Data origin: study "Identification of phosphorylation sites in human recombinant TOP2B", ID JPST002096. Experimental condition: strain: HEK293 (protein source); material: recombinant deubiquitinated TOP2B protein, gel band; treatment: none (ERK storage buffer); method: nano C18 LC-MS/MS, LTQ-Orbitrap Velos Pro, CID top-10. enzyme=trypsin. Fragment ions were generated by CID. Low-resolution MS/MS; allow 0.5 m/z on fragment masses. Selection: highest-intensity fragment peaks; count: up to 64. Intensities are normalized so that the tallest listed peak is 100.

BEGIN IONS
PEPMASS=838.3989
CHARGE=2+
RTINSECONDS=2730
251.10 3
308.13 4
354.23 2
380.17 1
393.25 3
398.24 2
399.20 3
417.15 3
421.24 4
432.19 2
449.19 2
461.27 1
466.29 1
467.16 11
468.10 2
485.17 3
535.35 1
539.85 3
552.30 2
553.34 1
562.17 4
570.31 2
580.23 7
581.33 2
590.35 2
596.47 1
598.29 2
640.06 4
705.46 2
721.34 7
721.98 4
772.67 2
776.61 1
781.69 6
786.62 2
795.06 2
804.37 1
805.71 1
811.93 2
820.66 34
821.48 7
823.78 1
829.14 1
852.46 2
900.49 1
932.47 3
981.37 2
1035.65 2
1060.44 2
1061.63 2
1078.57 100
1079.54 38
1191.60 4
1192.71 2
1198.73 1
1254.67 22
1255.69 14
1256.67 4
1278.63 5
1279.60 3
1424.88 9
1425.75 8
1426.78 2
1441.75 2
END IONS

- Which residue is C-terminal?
  K (lysine).

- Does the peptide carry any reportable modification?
  No.

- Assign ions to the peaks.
  467.16 [b4-H2O], 468.10 [b4-H2O iso1], 485.17 [b4], 539.85 [y8^2], 580.23 [b5-H2O], 581.33 [b5-H2O iso1], 590.35 [y4], 598.29 [b5], 640.06 [y10^2], 705.46 [y5], 721.34 [y11^2], 1060.44 [y8-H2O], 1061.63 [y8-H2O iso1], 1078.57 [y8], 1079.54 [y8 iso1], 1191.60 [y9], 1192.71 [y9 iso1], 1278.63 [y10], 1279.60 [y10 iso1], 1424.88 [y11-NH3], 1425.75 [y11-NH3 iso1]

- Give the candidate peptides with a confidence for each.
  {"SFYSIPEFDEWKK": "99%"}

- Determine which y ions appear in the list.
  y4, y5, y8, y9, y10 and y11.

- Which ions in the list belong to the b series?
  b4 and b5.

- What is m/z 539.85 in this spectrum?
  The m/z 539.85 peak is y8^2, meaning the last 8 residues (PEFDEWKK), charge 2+.